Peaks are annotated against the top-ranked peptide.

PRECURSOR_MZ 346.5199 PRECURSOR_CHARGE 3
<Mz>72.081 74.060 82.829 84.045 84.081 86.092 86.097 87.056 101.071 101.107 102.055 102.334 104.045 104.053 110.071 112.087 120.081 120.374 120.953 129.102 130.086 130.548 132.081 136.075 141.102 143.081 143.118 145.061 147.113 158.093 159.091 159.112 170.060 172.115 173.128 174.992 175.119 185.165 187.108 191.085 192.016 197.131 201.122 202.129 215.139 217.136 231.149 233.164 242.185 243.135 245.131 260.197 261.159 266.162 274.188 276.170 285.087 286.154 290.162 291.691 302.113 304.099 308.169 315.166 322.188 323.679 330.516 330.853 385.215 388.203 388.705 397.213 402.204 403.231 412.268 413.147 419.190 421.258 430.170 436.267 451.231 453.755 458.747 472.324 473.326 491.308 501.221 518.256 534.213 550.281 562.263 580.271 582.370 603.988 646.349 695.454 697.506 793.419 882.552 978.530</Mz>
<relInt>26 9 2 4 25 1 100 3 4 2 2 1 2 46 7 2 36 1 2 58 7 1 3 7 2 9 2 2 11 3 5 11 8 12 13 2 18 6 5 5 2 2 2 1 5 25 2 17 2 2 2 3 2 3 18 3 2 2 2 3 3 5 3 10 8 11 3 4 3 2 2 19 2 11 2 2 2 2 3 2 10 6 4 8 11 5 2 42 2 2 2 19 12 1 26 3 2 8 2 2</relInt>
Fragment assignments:
y1 +R: 175.119
y2 +V: 274.188
y3 +E: 403.231
y4 +D: 518.256
y5 +K: 646.349
y5 2+: 323.679
y6 +F: 793.419
y6 2+: 397.213
y7 2+ +L: 453.755
b2 +ML: 245.131
y1-NH3: 158.093
y3-H2O: 385.215
y5-NH3 2+: 315.166
a2: 217.136
LF-CO internal: 233.164
LF internal: 261.159
FK internal: 276.170
imm(V): 72.081
imm(E-H2O): 84.045
imm(K-NH3): 84.081
imm(L/I): 86.097
imm(K): 101.107
imm(E): 102.055
imm(M): 104.053
imm(R-NH3): 112.087
imm(F): 120.081
Match: MLFKDEVR, 99%
Modified residues: none
Elemental formula: C46H76N12O13S
Calculated monoisotopic mass: 1036.5376 Da
Mass error: +0.3 ppm
Intensity explained: 56%
Bond coverage: 7 of 7

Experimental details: The origin of the sample is Maribacter sp. MAR_2009_72. Enzyme: trypsin. The peptide ions were fragmented by HCD; the mass spectrometer was Q Exactive HF.